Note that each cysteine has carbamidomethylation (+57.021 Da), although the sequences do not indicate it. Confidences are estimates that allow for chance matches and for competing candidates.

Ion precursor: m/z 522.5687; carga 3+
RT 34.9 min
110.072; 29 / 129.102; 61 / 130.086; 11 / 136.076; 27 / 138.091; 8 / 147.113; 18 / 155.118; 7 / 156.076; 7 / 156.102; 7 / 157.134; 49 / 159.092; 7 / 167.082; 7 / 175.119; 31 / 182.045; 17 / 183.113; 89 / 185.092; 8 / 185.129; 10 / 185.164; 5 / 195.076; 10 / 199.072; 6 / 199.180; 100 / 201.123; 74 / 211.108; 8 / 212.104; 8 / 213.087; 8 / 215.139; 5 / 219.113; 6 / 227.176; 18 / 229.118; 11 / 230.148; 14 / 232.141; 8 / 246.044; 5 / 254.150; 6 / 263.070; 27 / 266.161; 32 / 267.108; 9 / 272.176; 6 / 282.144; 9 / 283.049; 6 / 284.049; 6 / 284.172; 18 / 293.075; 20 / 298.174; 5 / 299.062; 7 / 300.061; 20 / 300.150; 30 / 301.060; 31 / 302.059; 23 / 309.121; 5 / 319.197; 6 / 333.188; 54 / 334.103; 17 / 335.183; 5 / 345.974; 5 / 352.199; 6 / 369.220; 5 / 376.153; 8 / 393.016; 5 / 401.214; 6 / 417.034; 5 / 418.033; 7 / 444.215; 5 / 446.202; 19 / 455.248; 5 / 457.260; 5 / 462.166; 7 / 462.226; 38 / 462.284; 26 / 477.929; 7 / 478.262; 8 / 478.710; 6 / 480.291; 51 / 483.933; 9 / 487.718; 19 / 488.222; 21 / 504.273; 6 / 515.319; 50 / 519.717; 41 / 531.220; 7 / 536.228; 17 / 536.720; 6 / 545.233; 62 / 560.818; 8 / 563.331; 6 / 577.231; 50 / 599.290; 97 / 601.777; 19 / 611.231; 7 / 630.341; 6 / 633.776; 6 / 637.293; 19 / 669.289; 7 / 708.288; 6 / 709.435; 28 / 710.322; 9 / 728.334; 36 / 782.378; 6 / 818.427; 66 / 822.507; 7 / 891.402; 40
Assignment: EVALDM(+15.99)YEHETGR
Estimated probability: 99%
PTMs: oxidation on M6
Formula: C65H100N18O25S
Theoretical neutral mass: 1564.6828 Da
Precursor error: +1.0 ppm
Share of listed intensity explained: 39%
Observed mass: 1564.684 Da
Order not fixed by the main ion series: E1-V2
Fragment annotation: imm. H 110.072; imm. Y 136.076; y1 175.119; a2 201.123; b2-H2O 211.108; b2 229.118; y2 232.141; b3-H2O 282.144; y3 333.188; int LDM(+15.99) 376.153; y4-H2O 444.215; y7^2+ 446.202; y4 462.226; y8-CH4SO^2+ 487.718; y8-CH4SO^2+ M+1 488.222; y8^2+ 519.717; y9-CH4SO^2+ 545.233; y9^2+ 577.231; y5 599.290; y10-CH4SO^2+ 601.777; y10^2+ 633.776; y11-CH4SO^2+ 637.293; y11^2+ 669.289; y6-H2O 710.322; y6 728.334; y7 891.402

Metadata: This one is from Homo sapiens. Fragmentation method: HCD.